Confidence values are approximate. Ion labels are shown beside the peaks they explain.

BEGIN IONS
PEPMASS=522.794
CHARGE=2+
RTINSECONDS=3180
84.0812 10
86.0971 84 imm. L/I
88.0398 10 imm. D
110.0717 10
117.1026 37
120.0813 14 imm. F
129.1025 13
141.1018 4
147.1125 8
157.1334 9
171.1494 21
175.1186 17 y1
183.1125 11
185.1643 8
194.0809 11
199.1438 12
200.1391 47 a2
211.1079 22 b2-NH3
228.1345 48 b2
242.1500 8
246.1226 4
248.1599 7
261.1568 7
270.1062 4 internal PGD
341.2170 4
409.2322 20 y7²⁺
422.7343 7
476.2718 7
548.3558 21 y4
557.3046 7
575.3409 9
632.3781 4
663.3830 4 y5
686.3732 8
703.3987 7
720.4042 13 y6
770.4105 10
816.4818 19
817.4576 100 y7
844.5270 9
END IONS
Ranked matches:
1) VQPGDFIIR | secure, 98%
Modified residues: none
Chemical formula: C48H77N13O13
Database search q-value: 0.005
Precursor neutral mass: 1043.573 Da
Residues whose order the peaks leave open: V1-Q2, F6-I8

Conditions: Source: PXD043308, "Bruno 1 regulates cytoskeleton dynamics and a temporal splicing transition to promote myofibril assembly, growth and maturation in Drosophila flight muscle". Material from Drosophila melanogaster was analysed. The sample: material: flight muscle. Digested with trypsin. Instrument used: Q Exactive HF. Fragmentation used: HCD.